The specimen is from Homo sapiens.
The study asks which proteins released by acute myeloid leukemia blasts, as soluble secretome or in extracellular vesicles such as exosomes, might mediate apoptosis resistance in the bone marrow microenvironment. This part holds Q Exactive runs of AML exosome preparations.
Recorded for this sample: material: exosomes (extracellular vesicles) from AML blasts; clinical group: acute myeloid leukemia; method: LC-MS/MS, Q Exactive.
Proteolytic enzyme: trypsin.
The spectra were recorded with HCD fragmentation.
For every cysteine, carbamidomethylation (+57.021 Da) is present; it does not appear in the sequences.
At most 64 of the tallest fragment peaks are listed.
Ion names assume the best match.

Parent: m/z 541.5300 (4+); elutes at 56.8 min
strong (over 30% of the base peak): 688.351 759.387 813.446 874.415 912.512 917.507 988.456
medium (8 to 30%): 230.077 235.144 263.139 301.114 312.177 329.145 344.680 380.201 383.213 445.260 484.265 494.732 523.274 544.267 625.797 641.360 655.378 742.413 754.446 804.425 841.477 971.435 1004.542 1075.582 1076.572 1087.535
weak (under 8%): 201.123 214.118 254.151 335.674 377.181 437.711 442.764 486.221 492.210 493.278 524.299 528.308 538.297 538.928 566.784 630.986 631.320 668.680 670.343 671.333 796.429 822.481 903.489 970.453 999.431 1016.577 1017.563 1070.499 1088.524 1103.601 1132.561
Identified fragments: y2 +HR (312.18), y3 +A (383.21), y4 +T (484.27), y6 +FG (688.35), y6²⁺ (344.68), y7 +A (759.39), y7²⁺ (380.20), y8 +D (874.42), y8²⁺ (437.71), y9 +N (988.46), y9²⁺ (494.73), y10 +V (1087.54), y10²⁺ (544.27), y11²⁺ +Y (625.80), y5-H2O (523.27), y6-H2O (670.34), y6-H2O²⁺ (335.67), y9-H2O (970.45), y9-NH3 (971.44), y9-NH3²⁺ (486.22), y10-NH3 (1070.50), internal SL (201.12), internal VN (214.12), internal ND (230.08), internal VY-CO (235.14), internal VY (263.14), internal NDA (301.11), internal VND (329.15), internal YVN (377.18), internal YVND (492.21)
Matches:
  [Acetyl]-ASLSKLGDVYVNDAFGTAHR - 90%
Modified residues: acetylation on the N-terminus
Formula: C95H147N27O31
Mass error: +7.0 ppm
Share of listed intensity explained: 58%
Cleavages seen: 9 of 19
Measured neutral mass: 2162.091 Da
Order not fixed by the main ion series: A1-V9, F15-G16, H19-R20